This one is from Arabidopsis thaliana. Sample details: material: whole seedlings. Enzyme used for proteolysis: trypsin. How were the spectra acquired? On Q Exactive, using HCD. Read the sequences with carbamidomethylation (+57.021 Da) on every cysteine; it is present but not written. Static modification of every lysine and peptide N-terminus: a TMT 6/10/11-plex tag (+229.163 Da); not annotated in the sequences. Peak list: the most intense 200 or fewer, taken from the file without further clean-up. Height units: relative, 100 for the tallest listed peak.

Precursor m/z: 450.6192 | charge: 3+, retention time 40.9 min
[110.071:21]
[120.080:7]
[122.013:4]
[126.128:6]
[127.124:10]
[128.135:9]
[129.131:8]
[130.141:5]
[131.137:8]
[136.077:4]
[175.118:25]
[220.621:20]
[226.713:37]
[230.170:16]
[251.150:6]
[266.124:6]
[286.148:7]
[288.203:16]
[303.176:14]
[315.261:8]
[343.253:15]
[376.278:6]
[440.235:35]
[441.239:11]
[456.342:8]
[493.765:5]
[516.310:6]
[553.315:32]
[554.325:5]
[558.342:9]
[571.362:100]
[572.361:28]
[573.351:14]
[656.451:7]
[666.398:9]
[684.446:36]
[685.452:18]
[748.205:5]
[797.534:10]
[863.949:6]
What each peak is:
immonium H: 110.071
reporter ion: 126.128
reporter ion: 127.124
reporter ion: 128.135
reporter ion: 129.131
reporter ion: 130.141
reporter ion: 131.137
y1: 175.118
y3++: 220.621
tag ion: 230.170
int LH: 251.150
int HQ: 266.124
y2-NH3: 286.148
y2: 303.176
a1: 315.261
b1: 343.253
y3: 440.235
y3 M+1: 441.239
y4: 553.315
y4 M+1: 554.325
b3: 571.362
b3 M+1: 572.361
a4: 656.451
y5: 666.398
b4: 684.446
b4 M+1: 685.452
b5: 797.534
Call: ILDLLLHQR (high, 99%)
Formula: C59[13C]4H109N16[15N]O15; Monoisotopic mass: 1348.8394 Da; Error: -2.7 ppm; Explained intensity: 79%; Cleavages seen: 7 of 8; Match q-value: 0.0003; Neutral mass: 1348.836 Da